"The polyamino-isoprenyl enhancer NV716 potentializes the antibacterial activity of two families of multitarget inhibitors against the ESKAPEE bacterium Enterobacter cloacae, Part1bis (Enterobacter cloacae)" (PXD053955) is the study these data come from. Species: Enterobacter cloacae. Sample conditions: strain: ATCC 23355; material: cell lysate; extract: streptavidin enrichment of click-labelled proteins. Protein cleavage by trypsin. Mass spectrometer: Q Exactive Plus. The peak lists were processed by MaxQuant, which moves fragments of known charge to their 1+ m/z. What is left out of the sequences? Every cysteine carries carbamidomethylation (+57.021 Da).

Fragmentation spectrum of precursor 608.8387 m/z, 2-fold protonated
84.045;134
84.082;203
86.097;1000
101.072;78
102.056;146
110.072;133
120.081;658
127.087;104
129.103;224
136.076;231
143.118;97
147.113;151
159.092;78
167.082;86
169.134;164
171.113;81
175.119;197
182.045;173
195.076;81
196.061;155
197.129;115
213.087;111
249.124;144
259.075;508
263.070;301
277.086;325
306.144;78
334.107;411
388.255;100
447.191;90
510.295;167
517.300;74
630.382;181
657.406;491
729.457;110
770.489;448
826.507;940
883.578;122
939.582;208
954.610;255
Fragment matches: {"84.045": "imm. Q-17", "86.097": "imm. L/I", "101.072": "imm. Q", "175.119": "y1", "263.070": "b2", "334.107": "b3", "447.191": "b4", "657.406": "y6", "770.489": "y7", "883.578": "y8", "954.610": "y9"}
Top hit: DM(ox)ALIGQALIR
Probability correct: 99%
Modifications: oxidation on M2 | Molecular formula: C52H93N15O16S | Calculated mass: 1215.6645 Da | Share of listed intensity explained: 38% | Measured neutral mass: 1215.663 Da